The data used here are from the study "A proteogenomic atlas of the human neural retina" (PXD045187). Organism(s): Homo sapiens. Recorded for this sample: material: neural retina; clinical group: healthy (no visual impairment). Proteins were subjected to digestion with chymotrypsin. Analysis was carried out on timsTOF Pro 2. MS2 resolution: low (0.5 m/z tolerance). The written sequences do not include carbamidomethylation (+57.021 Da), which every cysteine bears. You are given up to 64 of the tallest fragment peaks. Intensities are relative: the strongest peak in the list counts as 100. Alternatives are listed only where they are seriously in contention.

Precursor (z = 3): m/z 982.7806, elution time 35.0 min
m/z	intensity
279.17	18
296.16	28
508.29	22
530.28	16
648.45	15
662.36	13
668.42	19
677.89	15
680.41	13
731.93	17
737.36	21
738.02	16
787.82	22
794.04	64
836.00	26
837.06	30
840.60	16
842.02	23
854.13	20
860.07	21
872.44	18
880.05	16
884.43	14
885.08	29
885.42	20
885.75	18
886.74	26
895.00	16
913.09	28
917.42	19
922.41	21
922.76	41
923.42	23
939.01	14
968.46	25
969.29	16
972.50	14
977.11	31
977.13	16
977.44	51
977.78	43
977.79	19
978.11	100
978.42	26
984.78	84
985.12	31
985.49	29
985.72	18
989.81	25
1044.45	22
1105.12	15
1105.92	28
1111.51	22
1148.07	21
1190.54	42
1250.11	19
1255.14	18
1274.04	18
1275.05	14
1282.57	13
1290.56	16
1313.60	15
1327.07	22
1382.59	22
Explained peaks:
  296.16 y2 +NY
  737.36 y7
  884.43 y8 +F
  837.06 y14++
  1044.45 y17++ +RQM
  1274.04 y21++
  530.28 b5
  508.29 b9++
  1105.92 b18++
  1190.54 b20++ +AV
  794.04 b20+++
  1255.14 b21++ +E
  1290.56 b22++ +A
  922.76 b24+++ +AN
  279.17 y2-NH3
  977.11 precursor-H2O+++
Ranking: {"KGTNESLERQMREMEENFAVEAANY": "probable"}
Modifications: none
Share of listed intensity explained: 27%
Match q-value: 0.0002
Species: Homo sapiens
Precursor neutral mass: 2945.320 Da
Order not shown by the fragments: K1-N4, S6-E8, Q10-M11, R12-N17, A19-V20